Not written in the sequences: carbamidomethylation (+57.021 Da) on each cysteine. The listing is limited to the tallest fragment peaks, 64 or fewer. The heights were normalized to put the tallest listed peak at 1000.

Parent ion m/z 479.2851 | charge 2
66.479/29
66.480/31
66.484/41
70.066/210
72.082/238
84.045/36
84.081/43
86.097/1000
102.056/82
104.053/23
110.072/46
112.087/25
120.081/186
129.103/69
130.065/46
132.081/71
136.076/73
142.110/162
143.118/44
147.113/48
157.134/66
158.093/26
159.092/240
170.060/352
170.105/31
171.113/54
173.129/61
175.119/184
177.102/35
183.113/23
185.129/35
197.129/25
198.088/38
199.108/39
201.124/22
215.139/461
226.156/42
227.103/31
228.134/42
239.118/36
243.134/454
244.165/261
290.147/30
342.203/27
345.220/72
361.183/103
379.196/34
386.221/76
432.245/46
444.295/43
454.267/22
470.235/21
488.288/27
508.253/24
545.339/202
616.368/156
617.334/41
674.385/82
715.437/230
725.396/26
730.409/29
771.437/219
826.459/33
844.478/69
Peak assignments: 70.066 immonium P, 72.082 immonium V, 84.045 immonium E-18, 84.081 immonium K-17, 86.097 immonium L/I, 102.056 immonium E, 129.103 y1-18, 143.118 internal VA-28, 147.113 y1, 157.134 internal AL-28, 171.113 internal VA, 173.129 internal LS-28, 183.113 internal LS-18, 185.129 internal AL, 199.108 internal TP, 201.124 internal LS, 215.139 a2, 226.156 y2-18, 243.134 b2, 244.165 y2, 342.203 b3, 432.245 y4, 616.368 y6, 715.437 y7, 826.459 y8-18, 844.478 y8
Proposed sequence: LEVALSTPK (confidence 0.99)
Mods: none; Elemental formula: C43H76N10O14; Intensity explained: 58%; Bond coverage: 6 of 8

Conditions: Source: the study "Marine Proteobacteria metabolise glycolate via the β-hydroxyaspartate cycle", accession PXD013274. The sample material stems from Paracoccus denitrificans PD1222. Conditions of this sample: strain: PD1222; material: cells; time: mid-exponential phase; extract: SDS lysate, tryptic peptides (SP3). The protein sample was treated with trypsin for digestion. Run on Q Exactive.